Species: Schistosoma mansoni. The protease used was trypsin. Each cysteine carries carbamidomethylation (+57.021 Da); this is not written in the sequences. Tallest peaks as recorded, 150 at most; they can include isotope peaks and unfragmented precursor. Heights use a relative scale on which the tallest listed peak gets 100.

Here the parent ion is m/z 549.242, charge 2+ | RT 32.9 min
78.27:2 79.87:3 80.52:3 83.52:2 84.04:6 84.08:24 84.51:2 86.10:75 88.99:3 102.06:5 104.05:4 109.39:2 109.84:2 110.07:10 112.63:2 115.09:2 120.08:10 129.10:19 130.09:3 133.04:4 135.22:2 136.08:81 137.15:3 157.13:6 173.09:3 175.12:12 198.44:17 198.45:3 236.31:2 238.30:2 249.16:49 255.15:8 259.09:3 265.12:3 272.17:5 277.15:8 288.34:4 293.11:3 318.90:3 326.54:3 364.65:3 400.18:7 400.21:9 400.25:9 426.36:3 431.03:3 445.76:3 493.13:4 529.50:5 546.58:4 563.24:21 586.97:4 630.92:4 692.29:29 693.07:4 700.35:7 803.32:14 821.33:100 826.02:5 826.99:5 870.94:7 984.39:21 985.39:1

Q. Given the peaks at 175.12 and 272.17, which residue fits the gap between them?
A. Here the gap is 97.05, a match for proline (P) with its residue mass of 97.05.

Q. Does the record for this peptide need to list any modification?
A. No, nothing to report.

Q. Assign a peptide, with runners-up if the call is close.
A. {"LYEEMCPR": "99%"}

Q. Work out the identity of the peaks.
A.
84.04	imm. E-H2O
86.10	imm. L/I
102.06	imm. E
104.05	imm. M
133.04	imm. C(cam)
136.08	imm. Y
175.12	y1
249.16	a2
255.15	y2-NH3
259.09	internal EE
265.12	internal YE-CO
272.17	y2
277.15	b2
293.11	internal YE
563.24	y4
692.29	y5
803.32	y6-H2O
821.33	y6
984.39	y7
985.39	y7 13C

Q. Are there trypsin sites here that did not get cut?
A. No site was missed.

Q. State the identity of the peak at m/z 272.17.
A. Identity of m/z 272.17: y2 - the last 2 residues (PR), charge 1+.

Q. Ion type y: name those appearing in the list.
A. y1, y2, y4, y5, y6 and y7.